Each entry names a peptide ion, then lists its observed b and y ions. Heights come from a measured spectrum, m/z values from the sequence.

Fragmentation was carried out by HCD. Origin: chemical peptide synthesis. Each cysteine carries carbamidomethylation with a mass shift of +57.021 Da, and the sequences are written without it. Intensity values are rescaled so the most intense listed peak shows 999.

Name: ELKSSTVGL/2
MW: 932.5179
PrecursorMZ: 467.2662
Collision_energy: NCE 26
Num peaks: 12
132.10 310 y1+
189.12 999 y2+
243.13 20 b2+
288.19 60 y3+
371.23 10 b3+
458.26 50 b4+
545.29 10 b5+
646.34 100 b6+
691.40 250 y7+
745.41 190 b7+
802.43 90 b8+
804.48 10 y8+

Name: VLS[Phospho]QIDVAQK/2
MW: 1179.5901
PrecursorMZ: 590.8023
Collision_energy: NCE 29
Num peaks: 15
147.11 370 y1+
213.16 569 b2+
275.17 180 y2+
346.21 539 y3+
380.16 120 b3+
445.28 410 y4+
508.22 50 b4+
541.27 130 y9++
560.30 969 y5+
673.39 789 y6+
736.33 60 b6+
801.45 320 y7+
906.43 30 b8+
968.44 999 y8+
1081.53 40 y9+

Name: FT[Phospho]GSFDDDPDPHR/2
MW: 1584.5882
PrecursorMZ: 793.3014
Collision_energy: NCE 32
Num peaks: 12
175.12 140 y1+
312.18 30 y2+
409.23 999 y3+
557.23 50 y9++
621.31 739 y5+
629.26 30 y11++
736.34 130 y6+
851.36 150 y7+
966.39 250 y8+
1113.46 140 y9+
1200.49 80 y10+
1257.51 100 y11+